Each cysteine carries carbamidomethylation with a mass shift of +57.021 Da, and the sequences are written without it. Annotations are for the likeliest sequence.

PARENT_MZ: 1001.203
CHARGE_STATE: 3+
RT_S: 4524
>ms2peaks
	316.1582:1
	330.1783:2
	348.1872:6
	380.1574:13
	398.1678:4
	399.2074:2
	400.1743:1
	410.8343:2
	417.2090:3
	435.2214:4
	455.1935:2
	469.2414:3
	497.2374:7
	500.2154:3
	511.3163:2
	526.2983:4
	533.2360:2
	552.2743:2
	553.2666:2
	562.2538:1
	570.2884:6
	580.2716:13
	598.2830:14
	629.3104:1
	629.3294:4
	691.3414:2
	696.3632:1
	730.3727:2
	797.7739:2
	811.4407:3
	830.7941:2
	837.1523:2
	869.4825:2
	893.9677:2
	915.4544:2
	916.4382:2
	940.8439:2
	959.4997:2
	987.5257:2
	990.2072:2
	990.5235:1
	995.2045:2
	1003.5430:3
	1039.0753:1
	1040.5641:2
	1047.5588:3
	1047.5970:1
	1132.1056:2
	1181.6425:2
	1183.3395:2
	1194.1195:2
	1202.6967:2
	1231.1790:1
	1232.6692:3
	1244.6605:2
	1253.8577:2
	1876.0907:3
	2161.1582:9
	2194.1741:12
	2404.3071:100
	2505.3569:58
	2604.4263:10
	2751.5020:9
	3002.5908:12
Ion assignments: [(2404.3071, "y22"), (2505.3569, "y23"), (598.2830, "b5"), (380.1574, "b3-H2O"), (580.2716, "b5-H2O"), (2194.1741, "y20"), (2604.4263, "y24"), (2751.5020, "y25"), (497.2374, "b4"), (570.2884, "a5"), (348.1872, "internal FVT"), (398.1678, "b3"), (629.3294, "internal PLTSMV"), (435.2214, "internal SFVT"), (526.2983, "y9 2+"), (469.2414, "a4"), (1003.5430, "y18 2+"), (995.2045, "parent-H2O 3+"), (330.1783, "internal FVT-H2O"), (1244.6605, "y23-NH3 2+")]
Best candidate: YSFVTPLTSMVVTKPLGENTDVLHKPK - 90%
Elemental formula: C137H221N33O40S
Monoisotopic mass: 3000.5994 Da
Explained intensity: 73%
Bond coverage: 7 of 26
Order not fixed by the main ion series: Y1-S2, P6-L7, T8-S9, M10-E18, N19-K27

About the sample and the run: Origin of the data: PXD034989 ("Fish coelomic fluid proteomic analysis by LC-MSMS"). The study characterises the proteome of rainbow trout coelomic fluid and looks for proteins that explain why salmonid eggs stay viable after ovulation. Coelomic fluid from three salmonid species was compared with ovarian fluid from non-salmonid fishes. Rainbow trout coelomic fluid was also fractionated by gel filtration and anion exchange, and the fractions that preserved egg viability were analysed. The digest was prepared with trypsin. Acquisition instrument: timsTOF Pro.